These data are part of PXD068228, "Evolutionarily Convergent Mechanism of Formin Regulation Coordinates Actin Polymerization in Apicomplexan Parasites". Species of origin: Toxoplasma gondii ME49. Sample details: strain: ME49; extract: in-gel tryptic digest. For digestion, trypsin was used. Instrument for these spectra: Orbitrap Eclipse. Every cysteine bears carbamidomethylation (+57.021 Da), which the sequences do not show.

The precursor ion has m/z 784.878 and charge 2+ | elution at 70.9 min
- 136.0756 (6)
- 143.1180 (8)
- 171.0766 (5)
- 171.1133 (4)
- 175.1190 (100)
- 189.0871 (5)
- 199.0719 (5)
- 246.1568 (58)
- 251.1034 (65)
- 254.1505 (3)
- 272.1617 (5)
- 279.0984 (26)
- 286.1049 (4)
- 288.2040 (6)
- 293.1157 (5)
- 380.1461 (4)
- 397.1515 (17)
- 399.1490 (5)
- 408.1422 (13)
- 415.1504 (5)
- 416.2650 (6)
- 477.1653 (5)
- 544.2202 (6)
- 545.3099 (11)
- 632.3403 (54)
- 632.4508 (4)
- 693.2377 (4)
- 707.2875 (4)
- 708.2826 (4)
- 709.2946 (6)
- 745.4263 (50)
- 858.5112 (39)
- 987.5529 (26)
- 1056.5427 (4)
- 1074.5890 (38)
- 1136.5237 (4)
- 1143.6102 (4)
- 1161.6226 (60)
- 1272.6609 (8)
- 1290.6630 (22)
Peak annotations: 136.0756 is immonium Y | 175.1190 is y1 | 251.1034 is a2 | 279.0984 is b2 | 288.2040 is y2 | 293.1157 is int YE | 380.1461 is a3 | 408.1422 is b3 | 416.2650 is y3 | 477.1653 is b4-H2O | 545.3099 is y4 | 632.3403 is y5 | 693.2377 is b6-H2O | 745.4263 is y6 | 858.5112 is y7 | 987.5529 is y8 | 1074.5890 is y9 | 1143.6102 is y10-H2O | 1161.6226 is y10 | 1272.6609 is y11-H2O | 1290.6630 is y11
Rank 1: DYESSELLSEQLR (99%)
Mods: none; Chemical formula: C66H105N17O27; Explained intensity: 78%; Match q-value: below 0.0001; Protein's organism: Toxoplasma gondii; Observed mass: 1567.741 Da; Residues the ladder does not order: D1-Y2